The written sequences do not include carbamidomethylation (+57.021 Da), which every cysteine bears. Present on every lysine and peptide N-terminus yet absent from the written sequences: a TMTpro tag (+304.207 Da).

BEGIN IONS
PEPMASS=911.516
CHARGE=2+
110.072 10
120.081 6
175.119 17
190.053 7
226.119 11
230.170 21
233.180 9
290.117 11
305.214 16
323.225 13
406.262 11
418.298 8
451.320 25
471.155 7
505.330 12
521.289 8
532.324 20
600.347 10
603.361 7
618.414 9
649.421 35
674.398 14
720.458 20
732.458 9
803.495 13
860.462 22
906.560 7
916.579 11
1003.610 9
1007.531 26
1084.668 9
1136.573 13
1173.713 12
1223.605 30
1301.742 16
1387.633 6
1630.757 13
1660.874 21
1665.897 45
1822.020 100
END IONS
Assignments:
y1 175.119
tag ion 305.214
b1 406.262
b2 521.289
y5 600.347
y12 1301.742
precursor 1822.020
Candidate sequences:
* TDSSTLLSIPQVTR	0.80
Neutral mass: 1821.017 Da

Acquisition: The sample under study is from Python bivittatus. Experimental condition: material: heart ventricle tissue; mixed: pooled feeding timepoints (TMT multiplex). Digestion protease: trypsin. Mass spectrometer: Q Exactive HF-X. Charge deconvolution was applied to those fragments whose charge was readable.